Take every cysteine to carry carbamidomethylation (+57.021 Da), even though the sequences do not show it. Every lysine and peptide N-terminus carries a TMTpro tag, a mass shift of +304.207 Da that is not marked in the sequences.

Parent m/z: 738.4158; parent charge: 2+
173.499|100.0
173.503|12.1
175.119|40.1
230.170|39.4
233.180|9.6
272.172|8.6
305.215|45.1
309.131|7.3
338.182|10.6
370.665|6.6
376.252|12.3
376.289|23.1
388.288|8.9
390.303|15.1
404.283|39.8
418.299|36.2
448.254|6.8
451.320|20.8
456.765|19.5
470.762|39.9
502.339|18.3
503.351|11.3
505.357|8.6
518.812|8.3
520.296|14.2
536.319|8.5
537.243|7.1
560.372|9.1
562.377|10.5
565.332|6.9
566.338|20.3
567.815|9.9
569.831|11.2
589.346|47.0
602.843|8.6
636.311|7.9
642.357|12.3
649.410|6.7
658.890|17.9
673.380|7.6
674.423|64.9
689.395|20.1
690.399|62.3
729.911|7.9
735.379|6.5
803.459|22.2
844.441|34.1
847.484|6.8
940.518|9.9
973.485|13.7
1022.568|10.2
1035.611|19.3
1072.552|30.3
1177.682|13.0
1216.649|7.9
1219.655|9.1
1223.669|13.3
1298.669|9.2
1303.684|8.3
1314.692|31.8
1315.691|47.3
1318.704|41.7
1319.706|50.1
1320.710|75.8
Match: VVEGNHVVYR (almost certain, 99%)
Modified residues: only the fixed ones
Formula: C60[13C]7H107N17[15N]2O18
Intensity explained: 29%
Bond coverage: 8 of 9
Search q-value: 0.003
Order not fixed by the main ion series: G4-N5
Peak labels:
y1 +R	175.119
y2 +Y	338.182
y4 +VV	536.319
y5 +H	673.380
y7 +GN	844.441
y8 +E	973.485
y9 +V	1072.552
b1 +V	404.283
b2 +V	503.351
b5 +EGN	803.459
b6 +H	940.518
b6^2	470.762
b7^2 +V	520.296
b8^2 +V	569.831
b7-17	1022.568
b9-18^2	642.357
a1	376.289
precursor-17^2	729.911
internal GNH	309.131
whole tag	305.215

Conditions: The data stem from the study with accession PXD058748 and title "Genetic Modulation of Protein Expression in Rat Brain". Organism of origin: Rattus norvegicus. Sample conditions: material: whole brain. The peptides come from proteins digested with trypsin. Which instrument and fragmentation? Orbitrap Fusion and HCD.